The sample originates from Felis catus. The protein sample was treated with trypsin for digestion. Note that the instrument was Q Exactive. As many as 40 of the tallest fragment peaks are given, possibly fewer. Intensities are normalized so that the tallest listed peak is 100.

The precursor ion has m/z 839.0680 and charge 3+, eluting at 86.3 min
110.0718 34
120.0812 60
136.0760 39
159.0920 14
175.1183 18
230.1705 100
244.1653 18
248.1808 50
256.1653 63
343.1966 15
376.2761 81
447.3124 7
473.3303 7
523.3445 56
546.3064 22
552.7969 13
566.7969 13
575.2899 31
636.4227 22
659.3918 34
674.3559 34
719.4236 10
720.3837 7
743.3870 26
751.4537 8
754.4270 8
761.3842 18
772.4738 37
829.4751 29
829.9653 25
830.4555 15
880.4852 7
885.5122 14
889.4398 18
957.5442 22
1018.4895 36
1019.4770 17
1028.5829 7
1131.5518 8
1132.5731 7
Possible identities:
1. (+229.16)-EESVSQEIDC(+57.02)NDEDLFK(+229.16) | very strong
Modifications: a TMT 6/10/11-plex tag on the N-terminus, carbamidomethylation on C10 and a TMT 6/10/11-plex tag on K17 | Elemental formula: C100[13C]8H169N23[15N]2O41S | Theoretical neutral mass: 2514.1838 Da | Error: -0.6 ppm | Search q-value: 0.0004 | From protein: Cystatin kininogen-type domain-containing protein (KNG1, A0ABI7ZEX4) | Peptide ends: one end was not made by the enzyme | Stretches of unproven order: E1-S3, D9-D12
Assignments: y1+ (376.2761), y2+ (523.3445), y3+ (636.4227), y4+ (751.4537), y5+ (880.4852), b3+ (575.2899), b4+ (674.3559), b5+ (761.3842), b6+ (889.4398), b7+ (1018.4895), b8+ (1131.5518), b5-H2O+ (743.3870), F immonium (120.0812), cleaved tag (230.1705)